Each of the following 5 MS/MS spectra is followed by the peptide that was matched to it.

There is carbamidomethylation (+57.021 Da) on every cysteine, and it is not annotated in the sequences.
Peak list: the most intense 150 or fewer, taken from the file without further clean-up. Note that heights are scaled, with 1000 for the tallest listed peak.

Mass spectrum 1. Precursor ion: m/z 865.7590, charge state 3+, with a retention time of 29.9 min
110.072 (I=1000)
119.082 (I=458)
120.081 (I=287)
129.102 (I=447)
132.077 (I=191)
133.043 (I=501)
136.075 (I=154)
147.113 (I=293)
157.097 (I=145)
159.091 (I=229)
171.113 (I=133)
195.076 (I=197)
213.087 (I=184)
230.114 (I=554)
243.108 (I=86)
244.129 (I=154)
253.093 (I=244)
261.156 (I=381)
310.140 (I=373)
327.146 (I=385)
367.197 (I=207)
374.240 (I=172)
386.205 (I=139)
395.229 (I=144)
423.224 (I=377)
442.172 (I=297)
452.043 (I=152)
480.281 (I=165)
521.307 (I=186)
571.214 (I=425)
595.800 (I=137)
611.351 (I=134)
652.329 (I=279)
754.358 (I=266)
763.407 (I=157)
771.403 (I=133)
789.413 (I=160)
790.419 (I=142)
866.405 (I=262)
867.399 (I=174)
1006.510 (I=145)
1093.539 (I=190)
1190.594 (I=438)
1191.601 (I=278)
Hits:
1) TQPPDLPPTALGGCPSGWNQFLNK - strong, 90%
Mods: only the fixed ones | Explained intensity: 53%
Fragment matches: 120.081: F immonium, 129.102: y1-H2O, 133.043: C(cam) immonium, 147.113: y1, 159.091: W immonium, 213.087: b2-NH3, 230.114: b2, 244.129: y2-NH3, 261.156: y2, 310.140: b3-NH3, 367.197: internal-PPTA, 374.240: y3, 423.224: internal-PPDL, 480.281: internal-PPTAL, 521.307: y4, 595.800: y10^2, 652.329: b6, 763.407: y6, 1006.510: y8, 1093.539: y9, 1190.594: y10, 1191.601: y10 isotope

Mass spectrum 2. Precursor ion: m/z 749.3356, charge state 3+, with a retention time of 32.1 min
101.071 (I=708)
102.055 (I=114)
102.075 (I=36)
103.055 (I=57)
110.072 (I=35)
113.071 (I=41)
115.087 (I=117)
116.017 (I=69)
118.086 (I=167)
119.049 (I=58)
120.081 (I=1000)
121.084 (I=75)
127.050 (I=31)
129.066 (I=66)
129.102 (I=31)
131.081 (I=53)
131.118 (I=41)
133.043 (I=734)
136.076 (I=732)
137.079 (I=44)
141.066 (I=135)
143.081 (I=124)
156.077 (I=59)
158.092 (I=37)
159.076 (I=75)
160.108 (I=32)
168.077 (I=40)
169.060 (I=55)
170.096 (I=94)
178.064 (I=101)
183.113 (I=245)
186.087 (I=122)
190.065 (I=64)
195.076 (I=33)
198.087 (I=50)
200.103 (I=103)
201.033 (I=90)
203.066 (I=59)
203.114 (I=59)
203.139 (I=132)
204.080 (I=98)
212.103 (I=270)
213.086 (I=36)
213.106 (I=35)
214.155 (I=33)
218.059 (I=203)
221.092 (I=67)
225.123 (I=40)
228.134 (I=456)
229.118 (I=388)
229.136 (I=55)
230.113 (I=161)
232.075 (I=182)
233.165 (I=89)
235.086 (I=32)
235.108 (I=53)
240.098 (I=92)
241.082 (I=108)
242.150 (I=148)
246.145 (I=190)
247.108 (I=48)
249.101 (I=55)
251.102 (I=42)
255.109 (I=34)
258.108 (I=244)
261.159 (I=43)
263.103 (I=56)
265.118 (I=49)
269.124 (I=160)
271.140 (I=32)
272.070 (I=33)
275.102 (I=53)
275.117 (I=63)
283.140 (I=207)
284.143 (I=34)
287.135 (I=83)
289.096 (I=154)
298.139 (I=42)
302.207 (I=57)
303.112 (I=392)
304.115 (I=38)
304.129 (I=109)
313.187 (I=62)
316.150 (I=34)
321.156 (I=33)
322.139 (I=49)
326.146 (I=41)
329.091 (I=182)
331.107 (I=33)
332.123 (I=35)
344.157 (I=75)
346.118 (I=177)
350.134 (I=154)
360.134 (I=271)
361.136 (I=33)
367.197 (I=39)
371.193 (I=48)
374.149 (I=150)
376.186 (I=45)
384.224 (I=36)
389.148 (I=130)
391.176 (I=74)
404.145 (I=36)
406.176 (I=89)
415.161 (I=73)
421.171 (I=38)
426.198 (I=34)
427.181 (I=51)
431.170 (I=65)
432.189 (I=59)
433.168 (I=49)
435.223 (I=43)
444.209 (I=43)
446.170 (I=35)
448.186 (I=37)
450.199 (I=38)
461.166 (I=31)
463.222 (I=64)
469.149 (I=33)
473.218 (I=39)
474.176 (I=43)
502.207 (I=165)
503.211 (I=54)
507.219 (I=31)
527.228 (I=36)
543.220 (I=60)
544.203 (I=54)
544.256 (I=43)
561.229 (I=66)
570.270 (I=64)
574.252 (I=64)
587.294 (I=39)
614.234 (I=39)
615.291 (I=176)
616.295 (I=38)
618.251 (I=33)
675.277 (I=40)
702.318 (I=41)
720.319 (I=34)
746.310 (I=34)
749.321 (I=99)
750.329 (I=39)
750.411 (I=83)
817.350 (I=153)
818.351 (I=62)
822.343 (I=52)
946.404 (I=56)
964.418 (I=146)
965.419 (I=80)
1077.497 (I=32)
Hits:
1) AACAQLSDFLQEYGTQGCQV - very strong, 99%
Mods: only the fixed ones | Explained intensity: 56%
Fragment matches: 101.071: Q immonium, 102.055: E immonium, 102.075: Q immonium isotope, 115.087: a2, 118.086: y1, 120.081: F immonium, 121.084: F immonium isotope, 133.043: C(cam) immonium, 136.076: Y immonium, 137.079: Y immonium isotope, 143.081: b2, 228.134: y2-H2O, 229.118: y2-NH3, 229.136: y2-H2O isotope, 246.145: y2, 269.124: internal-GTQ-H2O, 275.117: a3, 287.135: internal-GTQ, 298.139: internal-LSD-H2O, 303.112: b3, 304.115: b3 isotope, 304.129: internal-YGT-H2O, 313.187: internal-AQL, 316.150: internal-LSD, 322.139: internal-YGT, 332.123: internal-SDF-H2O, 344.157: internal-GTQG, 346.118: internal-QGC, 350.134: internal-SDF, 360.134: internal-CAQ, 361.136: internal-CAQ isotope, 371.193: internal-LQE, 374.149: b4, 376.186: internal-DFL, 389.148: y3-NH3, 406.176: y3, 421.171: internal-QEY, 431.170: internal-ACAQ, 444.209: internal-QLSD, 446.170: y4-NH3, 450.199: internal-YGTQ, 473.218: internal-CAQL, 474.176: internal-QGCQ, 502.207: b5, 503.211: b5 isotope, 587.294: a6, 615.291: b6, 616.295: b6 isotope, 675.277: y6-NH3, 702.318: b7, 817.350: b8, 818.351: b8 isotope, 946.404: b9-H2O, 964.418: b9, 965.419: b9 isotope, 1077.497: b10

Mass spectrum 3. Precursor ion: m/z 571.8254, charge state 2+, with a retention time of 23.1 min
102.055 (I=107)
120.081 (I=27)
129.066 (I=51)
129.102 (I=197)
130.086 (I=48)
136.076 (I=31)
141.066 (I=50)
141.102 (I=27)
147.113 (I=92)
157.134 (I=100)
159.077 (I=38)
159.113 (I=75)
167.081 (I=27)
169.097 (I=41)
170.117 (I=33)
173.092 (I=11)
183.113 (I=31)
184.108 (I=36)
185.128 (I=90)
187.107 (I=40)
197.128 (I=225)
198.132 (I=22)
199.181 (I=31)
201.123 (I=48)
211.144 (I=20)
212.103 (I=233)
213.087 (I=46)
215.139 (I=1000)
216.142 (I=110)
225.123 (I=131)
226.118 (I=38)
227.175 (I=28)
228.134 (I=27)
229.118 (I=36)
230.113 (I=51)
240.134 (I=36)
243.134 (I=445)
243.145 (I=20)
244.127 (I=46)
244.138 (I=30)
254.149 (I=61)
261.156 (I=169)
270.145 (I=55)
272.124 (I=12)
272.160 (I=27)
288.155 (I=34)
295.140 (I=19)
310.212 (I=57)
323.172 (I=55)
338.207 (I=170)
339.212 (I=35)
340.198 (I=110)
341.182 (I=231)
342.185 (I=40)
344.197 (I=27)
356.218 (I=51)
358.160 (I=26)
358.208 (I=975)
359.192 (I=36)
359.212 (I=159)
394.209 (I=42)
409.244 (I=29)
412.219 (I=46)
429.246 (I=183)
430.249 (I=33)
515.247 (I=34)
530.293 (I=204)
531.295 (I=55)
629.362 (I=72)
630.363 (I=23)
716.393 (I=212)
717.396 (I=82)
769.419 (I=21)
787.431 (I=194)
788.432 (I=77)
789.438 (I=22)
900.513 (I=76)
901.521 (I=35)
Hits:
1) ELLASVTAPNK - very strong, 99%
Mods: none | Explained intensity: 88%
Fragment matches: 102.055: a1, 129.102: y1-H2O, 130.086: y1-NH3, 141.066: internal-AS-H2O, 141.102: internal-AP-CO, 147.113: y1, 157.134: internal-LA-CO, 159.077: internal-AS, 159.113: internal-SV-CO, 169.097: internal-AP, 173.092: internal-TA, 183.113: internal-VT-H2O, 184.108: internal-PN-CO, 185.128: internal-LA, 187.107: internal-SV, 199.181: internal-LL-CO, 201.123: internal-VT, 212.103: internal-PN, 215.139: a2, 216.142: a2 isotope, 225.123: b2-H2O, 227.175: internal-LL, 243.134: b2, 243.145: y2-H2O, 244.127: y2-NH3, 244.138: b2 isotope, 254.149: internal-LAS-H2O, 261.156: y2, 270.145: internal-TAP, 272.160: internal-LAS, 288.155: internal-SVT, 338.207: b3-H2O, 339.212: b3-H2O isotope, 340.198: y3-H2O, 341.182: y3-NH3, 342.185: y3-NH3 isotope, 356.218: b3, 358.208: y3, 359.192: internal-ASVT, 359.212: y3 isotope, 409.244: b4-H2O, 412.219: y4-NH3, 429.246: y4, 430.249: y4 isotope, 530.293: y5, 531.295: y5 isotope, 629.362: y6, 630.363: y6 isotope, 716.393: y7, 717.396: y7 isotope, 769.419: y8-H2O, 787.431: y8, 788.432: y8 isotope, 789.438: y8 2nd isotope, 900.513: y9, 901.521: y9 isotope

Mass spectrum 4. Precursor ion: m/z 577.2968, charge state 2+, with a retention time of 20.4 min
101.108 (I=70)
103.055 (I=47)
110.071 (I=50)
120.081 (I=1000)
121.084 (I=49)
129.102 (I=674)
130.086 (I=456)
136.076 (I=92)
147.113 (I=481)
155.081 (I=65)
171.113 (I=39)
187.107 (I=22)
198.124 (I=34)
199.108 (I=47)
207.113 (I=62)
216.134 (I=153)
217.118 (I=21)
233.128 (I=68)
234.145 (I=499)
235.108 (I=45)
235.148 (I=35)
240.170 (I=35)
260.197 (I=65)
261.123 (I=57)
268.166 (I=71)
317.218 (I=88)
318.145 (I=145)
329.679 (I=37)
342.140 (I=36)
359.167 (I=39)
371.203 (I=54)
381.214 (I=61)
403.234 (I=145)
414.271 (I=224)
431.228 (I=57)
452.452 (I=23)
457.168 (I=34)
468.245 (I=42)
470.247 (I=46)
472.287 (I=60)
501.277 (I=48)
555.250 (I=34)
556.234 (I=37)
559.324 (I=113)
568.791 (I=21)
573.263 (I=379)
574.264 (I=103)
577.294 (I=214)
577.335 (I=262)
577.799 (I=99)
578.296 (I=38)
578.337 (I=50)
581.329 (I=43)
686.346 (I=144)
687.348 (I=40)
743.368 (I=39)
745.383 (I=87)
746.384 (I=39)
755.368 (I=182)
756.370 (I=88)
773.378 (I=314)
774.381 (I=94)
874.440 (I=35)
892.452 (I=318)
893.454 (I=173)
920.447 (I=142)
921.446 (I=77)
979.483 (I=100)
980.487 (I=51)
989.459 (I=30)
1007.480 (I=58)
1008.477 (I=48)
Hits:
1) VDRSDLSFSK - very strong, 99%
Mods: none | Explained intensity: 76%
Fragment matches: 101.108: K immonium, 120.081: F immonium, 121.084: F immonium isotope, 129.102: y1-H2O, 130.086: y1-NH3, 147.113: y1, 187.107: a2, 207.113: internal-SF-CO, 216.134: y2-H2O, 217.118: y2-NH3, 234.145: y2, 235.108: internal-SF, 235.148: y2 isotope, 359.167: internal-DRS, 371.203: b3, 381.214: y3, 468.245: y4, 470.247: y8^2, 555.250: b5-H2O, 556.234: b5-NH3, 573.263: b5, 574.264: b5 isotope, 577.294: prec^2, 577.799: prec^2 isotope, 578.296: prec^2 2nd isotope, 581.329: y5, 686.346: b6, 687.348: b6 isotope, 745.383: a7, 746.384: a7 isotope, 755.368: b7-H2O, 756.370: b7-H2O isotope, 773.378: b7, 774.381: b7 isotope, 892.452: a8, 893.454: a8 isotope, 920.447: b8, 921.446: b8 isotope, 979.483: a9, 980.487: a9 isotope, 989.459: b9-H2O, 1007.480: b9, 1008.477: b9 isotope

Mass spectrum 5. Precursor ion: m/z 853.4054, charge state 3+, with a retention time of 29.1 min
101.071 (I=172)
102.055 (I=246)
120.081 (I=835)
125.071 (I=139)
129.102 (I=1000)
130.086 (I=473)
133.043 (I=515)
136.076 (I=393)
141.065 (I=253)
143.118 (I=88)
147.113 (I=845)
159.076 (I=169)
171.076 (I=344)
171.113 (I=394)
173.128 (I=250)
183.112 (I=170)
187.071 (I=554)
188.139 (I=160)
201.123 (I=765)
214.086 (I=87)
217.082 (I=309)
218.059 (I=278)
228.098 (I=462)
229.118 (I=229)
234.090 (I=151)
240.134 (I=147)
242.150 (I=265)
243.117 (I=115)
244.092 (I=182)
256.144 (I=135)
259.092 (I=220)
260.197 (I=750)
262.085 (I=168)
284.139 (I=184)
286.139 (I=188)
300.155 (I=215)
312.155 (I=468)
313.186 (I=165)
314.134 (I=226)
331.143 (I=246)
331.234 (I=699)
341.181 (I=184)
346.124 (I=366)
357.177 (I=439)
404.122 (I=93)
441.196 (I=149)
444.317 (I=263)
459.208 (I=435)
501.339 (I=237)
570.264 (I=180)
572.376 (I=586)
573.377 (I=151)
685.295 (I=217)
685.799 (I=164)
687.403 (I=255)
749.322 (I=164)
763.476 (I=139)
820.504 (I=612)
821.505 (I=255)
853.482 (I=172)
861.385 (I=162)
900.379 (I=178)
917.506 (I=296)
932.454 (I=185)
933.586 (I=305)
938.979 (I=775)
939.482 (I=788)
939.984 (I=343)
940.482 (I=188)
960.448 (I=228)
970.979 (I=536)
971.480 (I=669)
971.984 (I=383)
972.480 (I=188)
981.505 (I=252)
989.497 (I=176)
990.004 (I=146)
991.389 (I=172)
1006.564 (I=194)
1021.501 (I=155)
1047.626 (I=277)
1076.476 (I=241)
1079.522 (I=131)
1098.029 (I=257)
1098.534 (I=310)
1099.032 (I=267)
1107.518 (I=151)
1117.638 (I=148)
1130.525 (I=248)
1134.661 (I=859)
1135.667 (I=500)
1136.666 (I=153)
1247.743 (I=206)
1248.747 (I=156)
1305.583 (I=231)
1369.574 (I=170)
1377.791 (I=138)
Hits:
1) ADIGCTPGSGRDYAGVFM(ox)DAGLALK - very strong, 99%
Mods: oxidation on M18 | Explained intensity: 49%
Fragment matches: 120.081: F immonium, 129.102: y1-H2O, 130.086: y1-NH3, 133.043: C(cam) immonium, 136.076: Y immonium, 147.113: y1, 159.076: a2, 187.071: b2, 242.150: internal-AGL, 244.092: internal-DAG, 260.197: y2, 286.139: internal-DIG, 300.155: b3, 313.186: internal-AGLA, 331.143: internal-IGC, 331.234: y3, 357.177: b4, 444.317: y4, 501.339: y5, 570.264: internal-PGSGRD, 572.376: y6, 573.377: y6 isotope, 687.403: y7, 917.506: y9-CH4SO, 938.979: y19-CH4SO^2, 939.482: y19-CH4SO^2 isotope, 939.984: y19-CH4SO^2 2nd isotope, 940.482: y19-CH4SO^2 3rd isotope, 970.979: y19^2, 971.480: y19^2 isotope, 971.984: y19^2 2nd isotope, 972.480: y19^2 3rd isotope, 981.505: y9, 989.497: y20-CH4SO^2, 990.004: y20-CH4SO^2 isotope, 1021.501: y20^2

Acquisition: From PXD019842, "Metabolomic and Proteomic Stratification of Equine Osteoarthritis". The origin of the sample is Equus caballus. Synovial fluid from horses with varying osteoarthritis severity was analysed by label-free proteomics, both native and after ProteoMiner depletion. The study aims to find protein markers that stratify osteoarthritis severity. Digestion: trypsin. These spectra were measured on Q Exactive.